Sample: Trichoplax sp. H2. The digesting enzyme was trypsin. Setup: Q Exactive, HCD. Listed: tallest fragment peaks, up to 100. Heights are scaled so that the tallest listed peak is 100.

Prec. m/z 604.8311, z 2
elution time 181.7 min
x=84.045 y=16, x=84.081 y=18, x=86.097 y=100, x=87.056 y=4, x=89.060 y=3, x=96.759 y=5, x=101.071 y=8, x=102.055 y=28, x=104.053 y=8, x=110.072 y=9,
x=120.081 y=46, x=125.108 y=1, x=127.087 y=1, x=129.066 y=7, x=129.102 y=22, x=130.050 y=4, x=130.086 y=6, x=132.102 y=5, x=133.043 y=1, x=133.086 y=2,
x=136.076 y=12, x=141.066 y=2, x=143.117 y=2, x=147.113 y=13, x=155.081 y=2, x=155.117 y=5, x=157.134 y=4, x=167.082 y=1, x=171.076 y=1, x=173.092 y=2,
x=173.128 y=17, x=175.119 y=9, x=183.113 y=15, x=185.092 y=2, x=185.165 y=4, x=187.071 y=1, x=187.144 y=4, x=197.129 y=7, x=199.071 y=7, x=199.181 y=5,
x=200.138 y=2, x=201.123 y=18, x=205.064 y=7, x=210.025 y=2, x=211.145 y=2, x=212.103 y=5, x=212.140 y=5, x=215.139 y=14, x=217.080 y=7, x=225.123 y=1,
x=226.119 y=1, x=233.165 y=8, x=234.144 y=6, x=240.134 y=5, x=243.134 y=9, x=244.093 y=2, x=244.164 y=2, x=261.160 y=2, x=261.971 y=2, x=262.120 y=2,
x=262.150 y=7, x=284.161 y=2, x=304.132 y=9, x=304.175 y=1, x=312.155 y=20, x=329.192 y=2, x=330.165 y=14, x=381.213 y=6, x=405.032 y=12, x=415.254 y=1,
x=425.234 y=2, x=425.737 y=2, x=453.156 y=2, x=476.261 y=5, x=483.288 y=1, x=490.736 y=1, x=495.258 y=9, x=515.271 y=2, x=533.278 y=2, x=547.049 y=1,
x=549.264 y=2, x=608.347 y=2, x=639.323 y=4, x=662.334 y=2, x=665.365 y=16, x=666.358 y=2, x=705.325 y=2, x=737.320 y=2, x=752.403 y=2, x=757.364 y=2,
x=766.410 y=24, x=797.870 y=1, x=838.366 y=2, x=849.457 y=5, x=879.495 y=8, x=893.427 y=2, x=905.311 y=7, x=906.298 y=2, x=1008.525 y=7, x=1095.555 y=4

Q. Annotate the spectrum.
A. 147.113: y1 | 234.144: y2 | 381.213: y3 | 495.258: y4 | 608.347: y5 | 665.365: y6 | 766.410: y7 | 879.495: y8 | 1008.525: y9 | 1095.555: y10 | 201.123: b2 | 330.165: b3 | 129.102: y1-H2O | 130.086: y1-NH3 | 183.113: b2-H2O | 312.155: b3-H2O | 425.234: b4-H2O | 173.128: a2 | 187.144: internal-LT-CO | 197.129: internal-LT-H2O | 199.071: internal-SE-H2O | 215.139: internal-LT | 217.080: internal-SE | 225.123: internal-EL-H2O | 243.134: internal-EL | 262.120: internal-NF | 84.045: imm(E-H2O) | 84.081: imm(K-NH3) | 86.097: imm(L/I) | 87.056: imm(N) | 102.055: imm(E) | 120.081: imm(F)

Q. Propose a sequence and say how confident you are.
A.
#1 LSELTGINFSK (secure)
Apparently also in the isolation window: GADDPLYFPGR [z=2] - 129.066: b2 | 175.119: y1 | 244.093: b3 | 329.192: y3 | 476.261: y4 | 639.323: y5 | 849.457: y7